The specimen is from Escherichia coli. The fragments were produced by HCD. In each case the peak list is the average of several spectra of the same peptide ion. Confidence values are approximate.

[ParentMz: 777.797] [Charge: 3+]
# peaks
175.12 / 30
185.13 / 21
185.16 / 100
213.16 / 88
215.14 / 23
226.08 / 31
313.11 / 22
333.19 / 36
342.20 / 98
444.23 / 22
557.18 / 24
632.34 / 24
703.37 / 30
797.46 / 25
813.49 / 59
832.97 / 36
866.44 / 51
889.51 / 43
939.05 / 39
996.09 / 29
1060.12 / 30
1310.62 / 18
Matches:
- VLEIVLASLDEPRKPKPGLTR - highly likely
Mods: none
Monoisotopic mass: 2330.3686 Da
Matched intensity: 61%
Protein: Catabolite repressor/activator (cra, P0ACP1)
Organism: Escherichia coli
Order not fixed by the main ion series: V1-L2, S8-T20
Explained peaks: a2 (185.16); b3 (342.20); b2 (213.16); y16^2 (889.51); y17^2 (939.05); y15^2 (832.97); y1 (175.12); y19^2 (1060.12); y14^2 (797.46); internal LT (215.14); internal LA (185.13)